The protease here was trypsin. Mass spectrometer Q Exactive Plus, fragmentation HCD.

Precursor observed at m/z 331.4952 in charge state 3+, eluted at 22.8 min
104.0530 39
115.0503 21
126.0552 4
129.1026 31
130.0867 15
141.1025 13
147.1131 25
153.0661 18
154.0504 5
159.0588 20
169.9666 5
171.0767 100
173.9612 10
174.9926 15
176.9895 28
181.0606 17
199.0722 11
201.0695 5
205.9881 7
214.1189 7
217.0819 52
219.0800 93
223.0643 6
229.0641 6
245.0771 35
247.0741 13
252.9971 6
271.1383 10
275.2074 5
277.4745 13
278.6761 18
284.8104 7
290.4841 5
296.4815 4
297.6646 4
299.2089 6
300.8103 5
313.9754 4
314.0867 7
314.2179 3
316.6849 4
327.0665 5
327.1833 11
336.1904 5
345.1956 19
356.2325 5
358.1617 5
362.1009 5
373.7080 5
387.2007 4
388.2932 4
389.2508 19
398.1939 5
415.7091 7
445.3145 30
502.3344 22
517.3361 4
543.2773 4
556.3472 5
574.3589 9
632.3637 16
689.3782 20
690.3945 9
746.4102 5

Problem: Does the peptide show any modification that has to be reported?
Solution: Yes, list a diglycine remnant of ubiquitin on K6.

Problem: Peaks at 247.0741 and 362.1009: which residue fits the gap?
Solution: The spacing of 115.0268 matches aspartate (D), whose residue mass is 115.0269.

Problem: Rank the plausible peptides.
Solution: DMDELK(+114.04)K
How sure: 99%
Also possible: -

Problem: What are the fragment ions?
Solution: 104.05 -> immonium M, 129.10 -> y1-H2O, 130.09 -> y1-NH3, 147.11 -> y1, 219.08 -> a2, 229.06 -> b2-H2O, 247.07 -> b2, 358.16 -> DEL internal, 362.10 -> b3, 373.71 -> y5(2+), 389.25 -> y2, 502.33 -> y3, 746.41 -> y5

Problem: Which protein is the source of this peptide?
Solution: Sodium/potassium-transporting ATPase subunit alpha-1 (ATP1A1, P05023), residues 31 to 37.